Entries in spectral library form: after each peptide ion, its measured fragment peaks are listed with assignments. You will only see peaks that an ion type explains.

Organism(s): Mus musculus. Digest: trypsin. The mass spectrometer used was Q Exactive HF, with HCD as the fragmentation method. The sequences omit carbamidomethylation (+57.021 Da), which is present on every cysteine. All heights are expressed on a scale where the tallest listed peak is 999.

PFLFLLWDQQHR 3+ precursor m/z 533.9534
159.092 / 839 [imm(W)], 175.119 / 318 [y(1)],
199.181 / 79 [internal LL-CO], 217.134 / 861 [a(2)],
227.176 / 47 [internal LL], 233.165 / 579 [internal FL-CO],
245.129 / 583 [b(2)], 261.160 / 722 [internal FL],
276.138 / 76 [y(4)-NH3++], 295.152 / 53 [y(2)-NH3],
312.178 / 164 [y(2)], 342.165 / 49 [y(5)++],
358.213 / 404 [b(3)], 374.244 / 240 [internal LFL],
408.229 / 157 [internal FLF], 426.692 / 145 [y(6)-NH3++],
435.204 / 193 [y(6)++], 440.236 / 182 [y(3)],
477.286 / 176 [a(4)], 491.747 / 178 [y(7)++],
505.282 / 320 [b(4)], 548.289 / 81 [y(8)++],
550.285 / 55 [y(4)-H2O], 551.269 / 181 [y(4)-NH3],
568.296 / 643 [y(4)], 590.371 / 169 [a(5)],
618.366 / 251 [b(5)], 621.824 / 84 [y(9)++],
666.296 / 101 [y(5)-NH3], 678.364 / 52 [y(10)++],
683.323 / 852 [y(5)], 731.449 / 59 [b(6)],
851.392 / 49 [y(6)-H2O], 852.378 / 71 [y(6)-NH3],
869.403 / 999 [y(6)], 982.487 / 554 [y(7)],
1095.570 / 212 [y(8)], 1242.643 / 110 [y(9)]
Match confidence: 0.99

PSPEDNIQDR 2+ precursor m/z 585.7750
157.097 / 432 [a(2)], 167.082 / 77 [b(2)-H2O],
175.119 / 182 [y(1)], 185.092 / 319 [b(2)],
199.108 / 164 [internal PE-CO], 227.103 / 163 [internal PE],
290.146 / 40 [y(2)], 314.134 / 20 [internal SPE],
342.130 / 108 [internal PED], 401.178 / 19 [y(3)-NH3],
418.205 / 124 [y(3)], 456.174 / 45 [internal PEDN],
484.725 / 55 [y(8)-H2O++], 485.220 / 86 [y(8)-NH3++],
493.731 / 999 [y(8)++], 528.734 / 25 [y(9)-NH3++],
531.290 / 81 [y(4)], 537.247 / 86 [y(9)++],
569.258 / 24 [internal PEDNI], 645.333 / 305 [y(5)],
760.359 / 507 [y(6)], 871.391 / 59 [y(7)-H2O],
889.402 / 409 [y(7)], 968.439 / 19 [y(8)-H2O],
986.455 / 861 [y(8)], 1055.477 / 27 [y(9)-H2O],
1073.489 / 224 [y(9)]
Match confidence: 0.99